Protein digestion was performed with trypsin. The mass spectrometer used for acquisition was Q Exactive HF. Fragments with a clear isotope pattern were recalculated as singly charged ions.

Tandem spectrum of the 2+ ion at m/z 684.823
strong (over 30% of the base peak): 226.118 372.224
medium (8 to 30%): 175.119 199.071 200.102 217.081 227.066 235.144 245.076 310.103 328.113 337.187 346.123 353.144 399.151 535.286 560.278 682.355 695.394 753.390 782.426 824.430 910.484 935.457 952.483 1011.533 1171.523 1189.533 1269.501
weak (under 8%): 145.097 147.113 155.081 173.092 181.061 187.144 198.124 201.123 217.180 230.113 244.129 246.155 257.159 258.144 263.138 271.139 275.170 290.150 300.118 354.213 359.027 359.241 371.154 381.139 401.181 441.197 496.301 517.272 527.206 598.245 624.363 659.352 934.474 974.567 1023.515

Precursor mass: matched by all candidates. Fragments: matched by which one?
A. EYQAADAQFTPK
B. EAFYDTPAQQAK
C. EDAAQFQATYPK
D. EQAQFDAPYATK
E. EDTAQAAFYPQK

Which one? E, EDTAQAAFYPQK. The b and y ion matches total 1 for A, 1 for B, 2 for C, 1 for D and 11 for E.

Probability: 99%
Peak identities:
145.097 int. TA-CO
147.113 y1
155.081 int. TA-H2O
173.092 int. TA
198.124 int. PQ-CO
200.102 int. AQ
217.081 a2
226.118 int. PQ
227.066 b2-H2O
245.076 b2
257.159 y2-H2O
258.144 y2-NH3
271.139 int. AQA
275.170 y2
290.150 int. AAF
328.113 b3-H2O
346.123 b3
354.213 y3-H2O
372.224 y3
399.151 b4-H2O
517.272 y4-H2O
527.206 b5-H2O
535.286 y4
598.245 b6-H2O
682.355 y5
753.390 y6
824.430 y7
935.457 y8-NH3
952.483 y8
1023.515 y9